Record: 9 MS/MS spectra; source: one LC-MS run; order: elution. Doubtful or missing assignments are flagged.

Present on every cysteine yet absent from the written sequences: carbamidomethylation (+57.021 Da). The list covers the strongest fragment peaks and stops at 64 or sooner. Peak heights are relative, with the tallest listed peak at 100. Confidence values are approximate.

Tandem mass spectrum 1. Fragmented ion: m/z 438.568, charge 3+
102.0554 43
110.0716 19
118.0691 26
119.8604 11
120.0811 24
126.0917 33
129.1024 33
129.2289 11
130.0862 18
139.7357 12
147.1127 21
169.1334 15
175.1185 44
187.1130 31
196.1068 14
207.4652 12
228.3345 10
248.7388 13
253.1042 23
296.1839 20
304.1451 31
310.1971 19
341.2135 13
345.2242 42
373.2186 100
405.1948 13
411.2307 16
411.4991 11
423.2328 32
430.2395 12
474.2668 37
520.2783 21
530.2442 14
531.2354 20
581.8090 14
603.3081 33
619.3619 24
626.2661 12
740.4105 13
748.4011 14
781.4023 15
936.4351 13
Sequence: not identified

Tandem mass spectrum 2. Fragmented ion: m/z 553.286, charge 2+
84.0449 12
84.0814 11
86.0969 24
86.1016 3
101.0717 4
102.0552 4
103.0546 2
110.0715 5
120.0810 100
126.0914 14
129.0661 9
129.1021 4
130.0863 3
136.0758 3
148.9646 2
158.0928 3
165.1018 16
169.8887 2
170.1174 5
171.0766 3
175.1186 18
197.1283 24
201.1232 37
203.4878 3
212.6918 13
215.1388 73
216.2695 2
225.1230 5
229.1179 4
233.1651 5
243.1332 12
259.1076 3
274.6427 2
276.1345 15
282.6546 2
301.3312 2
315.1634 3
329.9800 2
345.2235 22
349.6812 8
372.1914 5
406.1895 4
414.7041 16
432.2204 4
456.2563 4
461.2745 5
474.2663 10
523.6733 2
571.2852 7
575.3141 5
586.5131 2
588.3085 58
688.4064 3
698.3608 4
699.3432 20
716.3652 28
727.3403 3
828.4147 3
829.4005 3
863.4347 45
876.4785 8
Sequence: EIFQNEK(+42.01)R
ID confidence: probable, 95%
Intensity explained: 69%; Bonds covered: 6 of 7; Taxon: Homo sapiens; Order not shown by the fragments: E1-I2
Ion assignments: immonium E-H2O = 84.04, immonium L/I = 86.10, immonium Q = 101.07, a1 = 102.06, immonium F = 120.08, immonium K(ac)-NH3 = 126.09, y1-NH3 = 158.09, y1 = 175.12, a2 = 215.14, b2-H2O = 225.12, b2 = 243.13, FQ internal = 276.13, y2 = 345.22, y5-H2O^2 = 349.68, b3-H2O = 372.19, y6^2 = 432.22, y3-H2O = 456.26, y3 = 474.27, y4-NH3 = 571.29, y4 = 588.31, y5-H2O = 698.36, y5-NH3 = 699.34, y5 = 716.37, y6 = 863.43

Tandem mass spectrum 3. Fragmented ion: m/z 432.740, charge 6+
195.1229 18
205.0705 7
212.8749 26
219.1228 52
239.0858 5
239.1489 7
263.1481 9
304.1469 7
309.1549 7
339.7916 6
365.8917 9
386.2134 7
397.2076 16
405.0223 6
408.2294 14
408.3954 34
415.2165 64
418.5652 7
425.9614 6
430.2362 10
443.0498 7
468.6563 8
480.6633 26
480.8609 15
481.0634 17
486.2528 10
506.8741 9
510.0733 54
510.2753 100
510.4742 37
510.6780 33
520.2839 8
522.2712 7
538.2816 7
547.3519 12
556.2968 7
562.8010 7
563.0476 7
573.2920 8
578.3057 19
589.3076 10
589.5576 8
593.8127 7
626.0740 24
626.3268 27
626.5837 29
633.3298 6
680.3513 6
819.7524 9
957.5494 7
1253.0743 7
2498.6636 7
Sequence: none found

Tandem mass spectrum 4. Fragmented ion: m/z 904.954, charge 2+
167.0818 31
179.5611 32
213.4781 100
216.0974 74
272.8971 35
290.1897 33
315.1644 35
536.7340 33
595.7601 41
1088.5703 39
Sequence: SQVFSTAADGQTQVEIK
ID confidence: uncertain, 60%
Ion assignments: b2 = 216.10, b3 = 315.16, y10 = 1088.57

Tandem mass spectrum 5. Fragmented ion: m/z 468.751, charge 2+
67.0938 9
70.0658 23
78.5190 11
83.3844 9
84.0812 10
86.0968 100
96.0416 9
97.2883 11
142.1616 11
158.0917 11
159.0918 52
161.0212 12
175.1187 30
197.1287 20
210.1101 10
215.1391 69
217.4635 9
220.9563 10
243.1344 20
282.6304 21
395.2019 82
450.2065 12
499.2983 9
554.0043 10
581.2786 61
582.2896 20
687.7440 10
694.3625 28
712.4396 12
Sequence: ELLWGYR
ID confidence: outside chance, 35%
Runners-up: EILWGYR (outside chance, 35%)
The I/L forms fit the peaks equally well.
Ion assignments, taking the likeliest candidate: immonium L/I = 86.10, y1-NH3 = 158.09, immonium W = 159.09, y1 = 175.12, a2 = 215.14, b2 = 243.13, y4-NH3^2 = 282.63, y3 = 395.20, y4 = 581.28, y5 = 694.36

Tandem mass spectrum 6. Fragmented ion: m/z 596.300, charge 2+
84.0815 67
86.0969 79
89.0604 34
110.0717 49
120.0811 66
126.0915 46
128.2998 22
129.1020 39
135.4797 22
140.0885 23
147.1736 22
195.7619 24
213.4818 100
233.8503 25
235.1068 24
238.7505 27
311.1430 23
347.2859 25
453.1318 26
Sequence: no peptide assigned

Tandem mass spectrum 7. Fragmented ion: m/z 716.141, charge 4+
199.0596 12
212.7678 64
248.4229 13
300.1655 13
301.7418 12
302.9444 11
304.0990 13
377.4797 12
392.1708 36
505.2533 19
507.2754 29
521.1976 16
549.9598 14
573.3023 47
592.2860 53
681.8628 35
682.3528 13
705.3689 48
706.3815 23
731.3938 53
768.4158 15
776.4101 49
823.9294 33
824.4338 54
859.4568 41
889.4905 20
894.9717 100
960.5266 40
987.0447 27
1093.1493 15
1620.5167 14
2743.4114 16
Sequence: unidentified

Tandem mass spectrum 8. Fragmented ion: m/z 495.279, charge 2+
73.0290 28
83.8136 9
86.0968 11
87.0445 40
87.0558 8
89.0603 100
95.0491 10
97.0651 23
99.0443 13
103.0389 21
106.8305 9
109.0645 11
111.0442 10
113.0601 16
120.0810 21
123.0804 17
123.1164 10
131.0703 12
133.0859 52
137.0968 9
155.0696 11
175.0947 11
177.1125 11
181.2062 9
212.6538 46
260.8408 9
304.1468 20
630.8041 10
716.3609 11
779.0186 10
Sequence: not identified

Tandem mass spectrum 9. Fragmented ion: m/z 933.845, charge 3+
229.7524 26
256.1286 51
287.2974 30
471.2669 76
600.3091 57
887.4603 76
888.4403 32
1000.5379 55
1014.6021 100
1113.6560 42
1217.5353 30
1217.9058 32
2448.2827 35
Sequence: (+42.01)-AAATGPSFWLGNETLKVPLALFALNR
ID confidence: uncertain, 55%
Ion assignments: b3 = 256.13, y9 = 1014.60, y10 = 1113.66

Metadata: The sample material stems from Homo sapiens. The protease here was trypsin. Instrument: Q Exactive HF.